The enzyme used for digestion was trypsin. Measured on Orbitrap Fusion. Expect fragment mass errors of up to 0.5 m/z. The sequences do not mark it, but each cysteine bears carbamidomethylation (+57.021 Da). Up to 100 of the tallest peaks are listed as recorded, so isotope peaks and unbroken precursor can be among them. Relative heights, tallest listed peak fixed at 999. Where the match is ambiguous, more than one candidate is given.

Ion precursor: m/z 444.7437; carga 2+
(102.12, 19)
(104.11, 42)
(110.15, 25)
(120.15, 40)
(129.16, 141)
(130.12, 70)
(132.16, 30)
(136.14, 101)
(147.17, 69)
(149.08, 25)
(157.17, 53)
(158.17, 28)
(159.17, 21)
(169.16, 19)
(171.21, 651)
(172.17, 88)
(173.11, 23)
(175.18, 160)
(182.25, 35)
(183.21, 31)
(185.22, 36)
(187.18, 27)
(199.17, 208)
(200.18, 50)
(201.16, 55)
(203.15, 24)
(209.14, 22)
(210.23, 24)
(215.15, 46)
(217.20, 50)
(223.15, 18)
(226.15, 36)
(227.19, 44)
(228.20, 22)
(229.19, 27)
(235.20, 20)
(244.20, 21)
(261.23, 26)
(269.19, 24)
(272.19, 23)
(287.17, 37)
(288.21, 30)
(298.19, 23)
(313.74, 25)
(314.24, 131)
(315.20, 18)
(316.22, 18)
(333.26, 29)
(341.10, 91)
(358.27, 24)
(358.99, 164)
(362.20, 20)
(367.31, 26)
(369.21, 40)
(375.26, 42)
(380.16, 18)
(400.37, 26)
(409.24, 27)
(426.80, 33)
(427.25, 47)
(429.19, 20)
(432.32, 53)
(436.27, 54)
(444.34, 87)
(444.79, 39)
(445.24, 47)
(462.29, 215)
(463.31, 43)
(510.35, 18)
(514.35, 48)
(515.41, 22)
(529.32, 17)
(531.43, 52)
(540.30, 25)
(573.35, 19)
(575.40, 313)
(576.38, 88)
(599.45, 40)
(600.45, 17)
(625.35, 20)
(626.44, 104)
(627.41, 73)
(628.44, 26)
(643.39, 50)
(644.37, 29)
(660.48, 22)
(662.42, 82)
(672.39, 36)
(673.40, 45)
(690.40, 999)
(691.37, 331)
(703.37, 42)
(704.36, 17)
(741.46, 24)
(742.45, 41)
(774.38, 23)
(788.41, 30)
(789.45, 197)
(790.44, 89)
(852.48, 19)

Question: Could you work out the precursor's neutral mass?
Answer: Neutral mass: 887.473 Da; formula: (m/z − 1.00728) × 2.

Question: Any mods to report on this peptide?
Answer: No, none.

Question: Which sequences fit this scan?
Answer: VVDLSAER [0.99]

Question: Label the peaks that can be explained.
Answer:
157.17	y1-H2O
171.21	a2
175.18	y1
199.17	b2
287.17	y2-NH3
314.24	b3
358.27	y3-NH3
375.26	y3
427.25	b4
462.29	y4
463.31	y4+i
514.35	b5
515.41	b5+i
575.40	y5
576.38	y5+i
672.39	y6-H2O
673.40	y6-NH3
690.40	y6
691.37	y6+i
789.45	y7
790.44	y7+i

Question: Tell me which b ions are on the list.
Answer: b2, b3, b4 and b5.

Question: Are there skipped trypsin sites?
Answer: Missed sites: 0.

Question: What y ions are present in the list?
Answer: y1, y3, y4, y5, y6 and y7.